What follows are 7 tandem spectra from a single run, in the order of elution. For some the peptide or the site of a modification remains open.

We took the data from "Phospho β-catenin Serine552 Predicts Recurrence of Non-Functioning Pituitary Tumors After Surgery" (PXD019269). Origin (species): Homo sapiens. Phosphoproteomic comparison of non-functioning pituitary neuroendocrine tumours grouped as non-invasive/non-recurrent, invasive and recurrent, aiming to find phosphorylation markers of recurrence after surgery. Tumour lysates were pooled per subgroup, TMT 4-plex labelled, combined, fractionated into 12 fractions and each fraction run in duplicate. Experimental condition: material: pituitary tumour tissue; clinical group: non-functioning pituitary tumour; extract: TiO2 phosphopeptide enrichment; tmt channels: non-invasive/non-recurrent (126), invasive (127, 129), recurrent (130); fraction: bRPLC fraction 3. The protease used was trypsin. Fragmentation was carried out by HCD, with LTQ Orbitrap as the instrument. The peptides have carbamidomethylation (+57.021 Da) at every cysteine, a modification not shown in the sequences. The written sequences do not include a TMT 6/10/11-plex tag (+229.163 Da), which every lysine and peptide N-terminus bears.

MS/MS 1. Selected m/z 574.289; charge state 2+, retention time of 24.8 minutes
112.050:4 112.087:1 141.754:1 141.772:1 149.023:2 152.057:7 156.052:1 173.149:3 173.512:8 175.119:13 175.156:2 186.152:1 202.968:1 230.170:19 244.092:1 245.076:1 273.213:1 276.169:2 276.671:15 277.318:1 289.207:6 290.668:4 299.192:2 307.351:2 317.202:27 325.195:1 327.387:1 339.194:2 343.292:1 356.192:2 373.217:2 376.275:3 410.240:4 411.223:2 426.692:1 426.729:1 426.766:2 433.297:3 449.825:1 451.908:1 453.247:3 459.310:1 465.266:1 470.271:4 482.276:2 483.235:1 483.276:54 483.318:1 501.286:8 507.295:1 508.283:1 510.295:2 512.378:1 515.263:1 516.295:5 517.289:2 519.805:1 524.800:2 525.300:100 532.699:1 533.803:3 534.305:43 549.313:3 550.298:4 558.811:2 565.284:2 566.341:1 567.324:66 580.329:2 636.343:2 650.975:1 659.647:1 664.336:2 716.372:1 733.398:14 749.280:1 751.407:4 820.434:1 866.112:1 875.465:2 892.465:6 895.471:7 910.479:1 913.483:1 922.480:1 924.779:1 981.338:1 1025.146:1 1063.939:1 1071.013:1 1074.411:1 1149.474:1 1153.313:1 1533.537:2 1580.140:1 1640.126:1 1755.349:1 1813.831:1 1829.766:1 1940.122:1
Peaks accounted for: 175.119 (y1) | 276.169 (y2) | 373.217 (y3) | 470.271 (y4) | 567.324 (y5) | 317.202 (b1) | 356.192 (y3-NH3) | 453.247 (y4-NH3) | 549.313 (y5-H2O) | 550.298 (y5-NH3) | 636.343 (y6-H3PO4) | 733.398 (y7-H3PO4) | 483.276 (b3-H3PO4) | 580.329 (b4-H3PO4) | 289.207 (a1) | 525.300 (p-H3PO4++) | 565.284 (p-H2O++) | 112.087 (imm R-NH3) | 230.170 (tag ion)
Proposed sequence: SPS[+79.9663]PPPTR (confidence 0.99)
Mods: phosphorylation on S3 | Intensity explained: 59% | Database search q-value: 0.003 | Taxon: Homo sapiens | Neutral mass: 1146.563 Da | Residues whose order the peaks leave open: P2-S3

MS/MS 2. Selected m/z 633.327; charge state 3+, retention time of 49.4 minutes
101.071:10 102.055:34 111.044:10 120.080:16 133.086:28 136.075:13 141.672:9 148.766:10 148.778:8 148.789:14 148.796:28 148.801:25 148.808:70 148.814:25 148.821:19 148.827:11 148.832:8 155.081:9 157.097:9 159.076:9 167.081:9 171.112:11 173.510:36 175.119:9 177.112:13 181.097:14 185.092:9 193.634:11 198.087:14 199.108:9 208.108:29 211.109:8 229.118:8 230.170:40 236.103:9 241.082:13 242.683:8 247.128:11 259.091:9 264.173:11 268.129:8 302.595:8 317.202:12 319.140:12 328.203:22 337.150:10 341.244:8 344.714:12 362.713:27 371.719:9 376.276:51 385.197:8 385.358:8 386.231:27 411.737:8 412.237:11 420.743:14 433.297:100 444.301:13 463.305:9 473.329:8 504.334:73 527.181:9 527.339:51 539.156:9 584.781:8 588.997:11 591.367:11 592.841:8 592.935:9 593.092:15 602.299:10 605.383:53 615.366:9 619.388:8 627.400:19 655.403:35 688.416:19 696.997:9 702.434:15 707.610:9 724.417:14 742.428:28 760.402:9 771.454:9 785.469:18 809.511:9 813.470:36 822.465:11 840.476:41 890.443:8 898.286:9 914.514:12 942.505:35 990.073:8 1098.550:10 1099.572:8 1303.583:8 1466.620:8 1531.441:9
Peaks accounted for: 376.276 (y1) | 433.297 (y2) | 504.334 (y3) | 605.383 (y4) | 702.434 (y5) | 317.202 (b1) | 527.339 (b3) | 655.403 (b4) | 742.428 (b5) | 813.470 (b6) | 942.505 (b7) | 771.454 (y6-H3PO4) | 386.231 (y6-H3PO4++) | 724.417 (b5-H2O) | 627.400 (a4) | 785.469 (a6) | 914.514 (a7) | 101.071 (imm Q) | 102.055 (imm E) | 230.170 (tag ion)
Proposed sequence: SPLQSAESS[+79.9663]PTAGK (confidence 0.95)
Mods: phosphorylation on S9 | Intensity explained: 39% | Taxon: Homo sapiens | Neutral mass: 1896.959 Da | Residues whose order the peaks leave open: P2-L3, S8-S9

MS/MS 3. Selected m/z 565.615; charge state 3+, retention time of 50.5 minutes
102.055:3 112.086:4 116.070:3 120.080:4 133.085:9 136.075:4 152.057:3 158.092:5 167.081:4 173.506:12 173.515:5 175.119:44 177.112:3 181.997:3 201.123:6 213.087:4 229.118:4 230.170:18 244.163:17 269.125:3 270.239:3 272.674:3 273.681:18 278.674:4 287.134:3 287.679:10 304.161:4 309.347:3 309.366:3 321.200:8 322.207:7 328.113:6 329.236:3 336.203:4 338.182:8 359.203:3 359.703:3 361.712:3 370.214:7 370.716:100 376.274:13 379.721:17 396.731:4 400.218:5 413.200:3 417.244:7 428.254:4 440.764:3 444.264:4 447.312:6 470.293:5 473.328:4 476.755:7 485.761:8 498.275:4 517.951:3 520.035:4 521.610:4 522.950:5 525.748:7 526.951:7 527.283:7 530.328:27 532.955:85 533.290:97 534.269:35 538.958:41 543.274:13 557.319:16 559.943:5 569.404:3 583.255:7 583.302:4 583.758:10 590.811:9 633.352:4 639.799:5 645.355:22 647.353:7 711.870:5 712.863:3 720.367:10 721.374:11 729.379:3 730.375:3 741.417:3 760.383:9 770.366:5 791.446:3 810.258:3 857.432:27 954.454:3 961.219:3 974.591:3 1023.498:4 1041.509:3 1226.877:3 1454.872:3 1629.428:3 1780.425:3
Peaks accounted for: 175.119 (y1) | 304.161 (y2) | 417.244 (y3) | 530.328 (y4) | 645.355 (y5) | 760.383 (y6) | 857.432 (y7) | 244.163 (b2++) | 287.679 (b3++) | 336.203 (b4++) | 525.748 (b7++) | 583.255 (b8++) | 639.799 (b9++) | 158.092 (y1-NH3) | 287.134 (y2-NH3) | 400.218 (y3-NH3) | 470.293 (b2-NH3) | 557.319 (b3-NH3) | 278.674 (b3-H2O++) | 370.716 (b5-H3PO4++) | 476.755 (b7-H3PO4++) | 534.269 (b8-H3PO4++) | 590.811 (b9-H3PO4++) | 647.353 (b10-H3PO4++) | 711.870 (b11-H3PO4++) | 532.955 (p-H3PO4+++) | 559.943 (p-NH3+++) | 201.123 (DI-CO internal) | 213.087 (PD internal) | 229.118 (DI internal) | 328.113 (PDD internal) | 102.055 (imm E) | 112.086 (imm R-NH3) | 230.170 (tag ion) | 533.290 (p-H3PO4+++ isotope) | 583.758 (b8++ isotope)
Proposed sequence: TRSPS[+79.9663]PDDILER (confidence 0.95)
Mods: phosphorylation on S5 | Intensity explained: 64% | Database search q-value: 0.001 | Taxon: Homo sapiens | Neutral mass: 1693.823 Da | Residues whose order the peaks leave open: T1-R2

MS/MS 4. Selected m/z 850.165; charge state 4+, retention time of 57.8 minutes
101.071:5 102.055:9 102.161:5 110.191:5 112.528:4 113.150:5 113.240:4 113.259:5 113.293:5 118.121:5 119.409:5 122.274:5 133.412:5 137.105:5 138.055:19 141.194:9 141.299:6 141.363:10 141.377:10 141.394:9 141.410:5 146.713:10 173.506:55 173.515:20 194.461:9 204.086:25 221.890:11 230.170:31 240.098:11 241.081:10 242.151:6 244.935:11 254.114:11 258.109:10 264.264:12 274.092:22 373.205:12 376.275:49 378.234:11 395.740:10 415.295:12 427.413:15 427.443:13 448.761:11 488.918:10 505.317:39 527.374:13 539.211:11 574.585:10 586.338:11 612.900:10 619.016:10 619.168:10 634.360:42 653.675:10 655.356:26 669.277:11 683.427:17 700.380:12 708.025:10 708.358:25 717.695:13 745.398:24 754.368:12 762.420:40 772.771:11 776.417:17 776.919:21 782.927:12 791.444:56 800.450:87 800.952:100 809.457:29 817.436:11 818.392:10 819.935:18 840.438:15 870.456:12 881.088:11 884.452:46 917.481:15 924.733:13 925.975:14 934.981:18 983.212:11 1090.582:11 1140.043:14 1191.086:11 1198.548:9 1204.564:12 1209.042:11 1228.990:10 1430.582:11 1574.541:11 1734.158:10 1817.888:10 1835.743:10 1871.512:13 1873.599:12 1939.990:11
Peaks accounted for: 376.275 (y1) | 505.317 (y2) | 634.360 (y3) | 762.420 (y4) | 586.338 (b3) | 700.380 (b4) | 655.356 (b9++) | 776.417 (b11++) | 819.935 (b12++) | 884.452 (b13++) | 934.981 (b14++) | 745.398 (y4-NH3) | 925.975 (b14-H2O++) | 101.071 (imm Q) | 102.055 (imm E) | 230.170 (tag ion) | 776.919 (b11++ isotope)
Proposed sequence: QEVNPVRQEIESETTS[+79.9663]EEQIQEEK (confidence 0.40) or QEVNPVRQEIESET[+79.9663]TSEEQIQEEK (confidence 0.30) or QEVNPVRQEIESETT[+79.9663]SEEQIQEEK (confidence 0.20)
Same sequence; the site is what is uncertain.
Taxon: Homo sapiens | Neutral mass: 3396.631 Da

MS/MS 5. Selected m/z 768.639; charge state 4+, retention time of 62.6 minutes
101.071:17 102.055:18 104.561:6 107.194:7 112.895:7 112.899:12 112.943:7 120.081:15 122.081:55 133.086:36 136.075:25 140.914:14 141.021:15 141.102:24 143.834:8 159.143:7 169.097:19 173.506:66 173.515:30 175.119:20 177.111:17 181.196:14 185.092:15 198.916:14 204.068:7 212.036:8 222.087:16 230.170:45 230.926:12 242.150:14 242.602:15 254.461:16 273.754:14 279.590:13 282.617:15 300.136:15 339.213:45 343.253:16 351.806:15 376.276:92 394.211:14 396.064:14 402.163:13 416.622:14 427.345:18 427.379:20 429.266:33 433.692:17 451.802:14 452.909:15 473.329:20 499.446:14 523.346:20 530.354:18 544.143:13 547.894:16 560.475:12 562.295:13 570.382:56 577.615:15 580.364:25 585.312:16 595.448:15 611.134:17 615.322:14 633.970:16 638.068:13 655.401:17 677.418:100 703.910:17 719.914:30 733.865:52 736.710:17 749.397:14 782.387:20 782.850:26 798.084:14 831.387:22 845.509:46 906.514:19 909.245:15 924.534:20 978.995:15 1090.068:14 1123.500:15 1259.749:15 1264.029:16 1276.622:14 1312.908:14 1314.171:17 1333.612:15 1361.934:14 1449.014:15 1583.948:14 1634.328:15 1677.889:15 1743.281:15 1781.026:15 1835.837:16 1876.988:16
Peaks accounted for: 376.276 (y1) | 523.346 (y2) | 580.364 (y3) | 677.418 (y4) | 339.213 (y4++) | 845.509 (y6) | 429.266 (b2) | 782.850 (b12++) | 831.387 (b13++) | 733.865 (b12-H3PO4++) | 782.387 (b13-H3PO4++) | 978.995 (b17-H3PO4++) | 394.211 (PPAQ internal) | 562.295 (PPPAQA internal) | 101.071 (imm Q) | 120.081 (imm F) | 230.170 (tag ion)
Proposed sequence: AQPQDS[+79.9663]ATFAHTPPPAQATPAPGFK (confidence 0.70) or AQPQDSAT[+79.9663]FAHTPPPAQATPAPGFK (confidence 0.10) or AQPQDSATFAHT[+79.9663]PPPAQATPAPGFK (confidence 0.05)
Same sequence; the site is what is uncertain.
Taxon: Homo sapiens | Neutral mass: 3070.527 Da

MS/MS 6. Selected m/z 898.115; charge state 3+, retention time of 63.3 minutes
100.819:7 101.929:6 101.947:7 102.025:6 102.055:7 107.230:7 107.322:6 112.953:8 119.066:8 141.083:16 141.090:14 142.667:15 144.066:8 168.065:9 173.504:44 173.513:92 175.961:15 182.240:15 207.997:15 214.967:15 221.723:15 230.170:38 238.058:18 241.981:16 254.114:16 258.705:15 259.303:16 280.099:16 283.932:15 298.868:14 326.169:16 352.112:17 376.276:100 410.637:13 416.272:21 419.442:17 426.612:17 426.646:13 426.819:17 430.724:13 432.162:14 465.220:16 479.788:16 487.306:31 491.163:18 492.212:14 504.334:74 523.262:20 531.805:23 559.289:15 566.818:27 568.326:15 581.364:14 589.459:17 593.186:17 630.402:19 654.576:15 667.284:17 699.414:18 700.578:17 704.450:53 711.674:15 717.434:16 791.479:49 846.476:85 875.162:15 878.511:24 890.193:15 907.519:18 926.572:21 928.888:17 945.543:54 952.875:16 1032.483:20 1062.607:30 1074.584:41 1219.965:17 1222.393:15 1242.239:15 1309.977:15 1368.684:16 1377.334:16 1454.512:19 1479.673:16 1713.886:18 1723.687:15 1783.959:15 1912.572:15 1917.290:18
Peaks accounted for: 376.276 (y1) | 504.334 (y2) | 704.450 (y4) | 791.479 (y5) | 878.511 (y6) | 1062.607 (y8) | 531.805 (y8++) | 416.272 (b2) | 630.402 (b4) | 717.434 (b5) | 846.476 (b6) | 945.543 (b7) | 1074.584 (b8) | 487.306 (y2-NH3) | 699.414 (b5-H2O) | 102.055 (imm E) | 230.170 (tag ion)
Proposed sequence: VSITSEVESTSNS[+79.9663]PSSSSLQK (confidence 0.50) or VSITSEVESTS[+79.9663]NSPSSSSLQK (confidence 0.20) or VSITSEVEST[+79.9663]SNSPSSSSLQK (confidence 0.15) or VSITSEVES[+79.9663]TSNSPSSSSLQK (confidence 0.10)
Same sequence; the site is what is uncertain.
Taxon: Homo sapiens | Neutral mass: 2691.323 Da

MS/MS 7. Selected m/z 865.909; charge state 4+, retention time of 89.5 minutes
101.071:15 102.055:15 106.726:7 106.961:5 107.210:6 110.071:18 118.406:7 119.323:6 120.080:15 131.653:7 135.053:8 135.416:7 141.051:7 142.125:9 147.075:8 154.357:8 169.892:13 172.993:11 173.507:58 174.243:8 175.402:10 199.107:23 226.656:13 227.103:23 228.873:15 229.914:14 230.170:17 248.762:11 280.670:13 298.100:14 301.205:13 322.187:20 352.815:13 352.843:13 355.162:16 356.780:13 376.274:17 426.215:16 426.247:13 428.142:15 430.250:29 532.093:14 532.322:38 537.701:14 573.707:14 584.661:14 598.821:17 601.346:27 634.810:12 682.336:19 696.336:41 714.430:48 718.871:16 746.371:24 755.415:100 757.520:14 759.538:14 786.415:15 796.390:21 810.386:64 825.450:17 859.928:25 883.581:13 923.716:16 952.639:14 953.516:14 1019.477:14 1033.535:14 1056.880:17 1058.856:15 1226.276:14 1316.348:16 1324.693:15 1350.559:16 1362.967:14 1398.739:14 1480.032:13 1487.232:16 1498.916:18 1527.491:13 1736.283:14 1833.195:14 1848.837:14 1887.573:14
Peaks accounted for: 322.187 (y2) | 532.322 (y4) | 301.205 (b1) | 430.250 (b2) | 755.415 (b5) | 696.336 (b11++) | 810.386 (b13++) | 859.928 (b14++) | 1019.477 (b17++) | 601.346 (y5-H3PO4) | 714.430 (y6-H3PO4) | 598.821 (y10-H3PO4++) | 355.162 (PEQ internal) | 101.071 (imm Q) | 102.055 (imm E) | 110.071 (imm H) | 120.080 (imm F) | 230.170 (tag ion)
Proposed sequence: AEPLDPEADSHVEVFGDEPEQQLS[+79.9663]PIFR (confidence 0.90)
Mods: phosphorylation on S24 | Intensity explained: 37% | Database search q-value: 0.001 | Taxon: Homo sapiens | Neutral mass: 3459.607 Da | Residues whose order the peaks leave open: P3-D5, P6-H11, V12-E13, F15-D17, E18-S24, P25-I26, F27-R28